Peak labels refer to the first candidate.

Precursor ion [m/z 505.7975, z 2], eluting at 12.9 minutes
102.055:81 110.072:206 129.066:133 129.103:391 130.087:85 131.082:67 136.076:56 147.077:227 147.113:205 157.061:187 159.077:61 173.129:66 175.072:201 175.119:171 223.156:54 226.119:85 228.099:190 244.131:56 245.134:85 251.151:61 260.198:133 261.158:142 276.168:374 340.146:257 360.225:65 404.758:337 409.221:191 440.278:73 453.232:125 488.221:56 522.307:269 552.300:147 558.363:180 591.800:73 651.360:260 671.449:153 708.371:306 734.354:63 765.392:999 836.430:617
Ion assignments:
imm. H: 110.072
y(1)-H2O: 129.103
y(1)-NH3: 130.087
y(1): 147.113
y(2)-NH3: 244.131
y(2): 261.158
b(3): 340.146
y(3): 360.225
y(7)(2+): 404.758
y(8)(2+): 440.278
b(4): 453.232
b(5): 552.300
y(5): 558.363
y(6): 671.449
ID: MAHIVVVNK
Confidence in the match: 99%
Theoretical neutral mass: 1009.5743 Da
Mass error: +6.1 ppm
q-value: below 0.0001
Looks chimeric with: SSAGGELYAR, 2+, precursor 505.75. Ions: b(2) 175.072, y(1) 175.119, y(3) 409.221, y(4) 522.307, y(6) 708.371, y(7) 765.392, y(8) 836.430

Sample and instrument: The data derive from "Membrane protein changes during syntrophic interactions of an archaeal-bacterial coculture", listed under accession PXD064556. The study's record names Nitratidesulfovibrio vulgaris str. Hildenborough and Methanococcus maripaludis S2. The digesting enzyme was trypsin. Fragmentation was carried out by HCD, with Orbitrap Exploris 480 as the instrument.